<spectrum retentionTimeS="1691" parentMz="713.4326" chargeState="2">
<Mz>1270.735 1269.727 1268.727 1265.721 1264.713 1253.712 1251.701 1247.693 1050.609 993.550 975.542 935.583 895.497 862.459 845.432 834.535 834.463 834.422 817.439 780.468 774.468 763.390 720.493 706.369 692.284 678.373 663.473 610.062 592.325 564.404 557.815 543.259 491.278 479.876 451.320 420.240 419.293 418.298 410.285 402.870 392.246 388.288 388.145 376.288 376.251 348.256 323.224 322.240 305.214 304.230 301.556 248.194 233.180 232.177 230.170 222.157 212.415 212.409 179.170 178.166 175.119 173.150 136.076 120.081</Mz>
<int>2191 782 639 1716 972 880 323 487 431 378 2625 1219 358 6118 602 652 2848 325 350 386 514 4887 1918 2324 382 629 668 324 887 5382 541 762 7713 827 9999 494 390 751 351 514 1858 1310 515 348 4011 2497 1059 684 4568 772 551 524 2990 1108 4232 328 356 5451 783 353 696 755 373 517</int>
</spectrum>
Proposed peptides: {"[TMTpro]-ADTNGVIK[TMTpro]": "99%"}
Modified residues: a TMTpro tag on the N-terminus and a TMTpro tag on K8 | Calculated mass: 1424.8484 Da | Share of listed intensity explained: 60% | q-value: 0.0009 | Protein's organism: Rattus norvegicus | Neutral mass: 1424.851 Da
Explained peaks:
* 305.214 = intact tag
* 348.256 = a1
* 376.251 = b1
* 388.145 = internal DTNG
* 451.320 = y1
* 491.278 = b2
* 564.404 = y2
* 592.325 = b3
* 663.473 = y3
* 678.373 = a4
* 706.369 = b4
* 720.493 = y4
* 763.390 = b5
* 834.463 = a6
* 834.535 = y5
* 845.432 = b6-NH3
* 862.459 = b6
* 935.583 = y6
* 975.542 = b7
* 1050.609 = y7

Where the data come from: Organism: Rattus norvegicus. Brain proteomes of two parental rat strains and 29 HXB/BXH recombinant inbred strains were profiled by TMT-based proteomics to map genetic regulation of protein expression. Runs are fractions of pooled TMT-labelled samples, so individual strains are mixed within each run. Sample conditions: material: whole brain. Protein digestion was performed with trypsin. Acquisition: HCD on Orbitrap Fusion.